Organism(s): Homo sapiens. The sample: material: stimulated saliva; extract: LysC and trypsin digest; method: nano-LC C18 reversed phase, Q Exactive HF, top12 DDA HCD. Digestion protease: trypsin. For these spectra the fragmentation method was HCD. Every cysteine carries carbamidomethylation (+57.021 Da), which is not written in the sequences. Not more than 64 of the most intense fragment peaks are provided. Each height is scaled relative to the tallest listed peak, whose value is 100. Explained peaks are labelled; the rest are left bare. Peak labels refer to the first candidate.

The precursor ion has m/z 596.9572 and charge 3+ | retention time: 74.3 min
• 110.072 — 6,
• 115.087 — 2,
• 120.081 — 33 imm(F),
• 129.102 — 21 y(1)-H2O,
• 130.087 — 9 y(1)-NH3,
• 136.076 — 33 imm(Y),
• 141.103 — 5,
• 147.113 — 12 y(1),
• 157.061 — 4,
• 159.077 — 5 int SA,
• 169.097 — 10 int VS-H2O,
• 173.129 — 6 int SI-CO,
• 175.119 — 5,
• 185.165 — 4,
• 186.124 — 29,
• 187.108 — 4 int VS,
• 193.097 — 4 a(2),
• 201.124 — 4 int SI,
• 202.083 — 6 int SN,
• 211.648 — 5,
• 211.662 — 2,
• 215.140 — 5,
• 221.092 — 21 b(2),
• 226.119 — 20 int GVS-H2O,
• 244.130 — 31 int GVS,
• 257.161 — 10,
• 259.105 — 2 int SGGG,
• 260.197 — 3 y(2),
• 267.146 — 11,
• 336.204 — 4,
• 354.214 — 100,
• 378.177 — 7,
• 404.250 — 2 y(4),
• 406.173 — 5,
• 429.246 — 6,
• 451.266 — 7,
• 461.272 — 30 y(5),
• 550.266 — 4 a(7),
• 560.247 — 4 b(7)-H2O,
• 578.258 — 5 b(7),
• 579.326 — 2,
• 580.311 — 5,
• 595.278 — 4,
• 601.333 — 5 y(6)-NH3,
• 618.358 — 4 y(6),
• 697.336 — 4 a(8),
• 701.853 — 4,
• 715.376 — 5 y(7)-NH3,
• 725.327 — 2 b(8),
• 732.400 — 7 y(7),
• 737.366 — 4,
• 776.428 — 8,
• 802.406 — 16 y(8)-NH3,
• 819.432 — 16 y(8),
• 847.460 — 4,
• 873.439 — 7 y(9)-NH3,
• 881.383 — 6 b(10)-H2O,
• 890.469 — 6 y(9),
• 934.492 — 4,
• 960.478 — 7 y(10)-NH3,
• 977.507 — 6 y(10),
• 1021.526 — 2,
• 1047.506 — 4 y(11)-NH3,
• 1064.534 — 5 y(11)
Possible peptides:
- YGVSGGGFSSASNR[Deamidated]GGSIK (very high)
Modifications: citrullination on R14; Chemical formula: C75H117N23O28; Precursor mass error: +3.3 ppm; From protein: Keratin, type II cytoskeletal 3 (KRT3, P12035); Neutral mass: 1787.850 Da; Order taken from the database: Y1-G2, V3-G7, G16-S17